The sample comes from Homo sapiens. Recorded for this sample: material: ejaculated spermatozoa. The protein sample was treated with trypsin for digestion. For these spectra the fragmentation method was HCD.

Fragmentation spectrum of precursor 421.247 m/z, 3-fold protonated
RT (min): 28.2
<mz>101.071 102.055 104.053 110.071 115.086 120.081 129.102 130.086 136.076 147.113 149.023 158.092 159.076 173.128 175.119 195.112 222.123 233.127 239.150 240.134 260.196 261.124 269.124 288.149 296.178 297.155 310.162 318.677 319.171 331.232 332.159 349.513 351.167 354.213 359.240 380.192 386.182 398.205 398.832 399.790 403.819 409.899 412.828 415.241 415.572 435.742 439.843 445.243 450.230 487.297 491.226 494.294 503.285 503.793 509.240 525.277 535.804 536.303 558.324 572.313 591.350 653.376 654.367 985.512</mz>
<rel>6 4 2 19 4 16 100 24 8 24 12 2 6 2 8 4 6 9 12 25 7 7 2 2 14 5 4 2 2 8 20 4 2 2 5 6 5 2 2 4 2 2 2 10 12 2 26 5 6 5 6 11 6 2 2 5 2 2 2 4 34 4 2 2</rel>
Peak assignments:
mz,ion
147.113,y(1)
260.196,y(2)
331.232,y(3)
494.294,y(4)
591.350,y(5)
296.178,y(5)++
503.285,y(9)++
129.102,y(1)-H2O
130.086,y(1)-NH3
239.150,b(2)-H2O
240.134,b(2)-NH3
120.081,b(2)-H2O++
297.155,b(3)-NH3
398.205,b(4)-NH3
525.277,b(5)-H2O
653.376,b(6)-H2O
985.512,b(9)-NH3
101.071,a(1)
415.241,p-H2O+++
415.572,p-NH3+++
159.076,int(GT)
233.127,int(PY-CO)
261.124,int(PY)
332.159,int(PYA)
354.213,int(QKP)
445.243,int(PYAL)
136.076,Imm-Y
Suggested sequence: QKGTQKPYALK - secure
PTMs: none; Chemical formula: C57H96N16O16; Theoretical neutral mass: 1260.7190 Da; Intensity explained: 69%; Bonds covered: 6 of 10; Source protein: Calcium/calmodulin-dependent protein kinase type IV (CAMK4, Q16566); Position in protein: 65-75; Protein's organism: Homo sapiens; Precursor neutral mass: 1260.719 Da